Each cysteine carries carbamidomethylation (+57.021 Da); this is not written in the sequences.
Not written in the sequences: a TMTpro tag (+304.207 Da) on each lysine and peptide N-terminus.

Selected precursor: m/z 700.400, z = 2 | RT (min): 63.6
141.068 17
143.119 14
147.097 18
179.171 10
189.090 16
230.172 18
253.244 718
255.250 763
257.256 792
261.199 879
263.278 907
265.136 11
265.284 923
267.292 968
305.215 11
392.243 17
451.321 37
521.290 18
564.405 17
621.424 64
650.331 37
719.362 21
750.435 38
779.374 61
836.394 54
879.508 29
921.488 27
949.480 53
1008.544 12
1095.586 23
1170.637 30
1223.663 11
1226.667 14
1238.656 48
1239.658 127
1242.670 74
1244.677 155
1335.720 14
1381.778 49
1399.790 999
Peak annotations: 1399.790 -> prec; 621.424 -> y3; 779.374 -> b4; 836.394 -> b5; 949.480 -> b6; 650.331 -> b3; 451.321 -> y1; 879.508 -> y5; 921.488 -> a6; 521.290 -> b2; 564.405 -> y2; 392.243 -> b1; 1008.544 -> y6; 305.215 -> cleaved tag
Potential peptides:
#1 SEEEGLK (prob. 90%)
Mods: only the fixed ones
Chemical formula: C48[13C]14H104N10[15N]4O21
Theoretical neutral mass: 1398.7852 Da
Bond coverage: 6 of 6
Neutral mass: 1398.785 Da

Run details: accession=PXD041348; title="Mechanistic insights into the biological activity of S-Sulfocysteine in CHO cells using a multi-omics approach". Species of origin: Cricetulus griseus. Recorded for this sample: run type: fraction series; strain: CHO-K1 GS; material: cells; extract: tryptic peptides, high pH reversed-phase fraction; fraction: fraction 1. Proteolysis: trypsin. The instrument used was timsTOF Pro.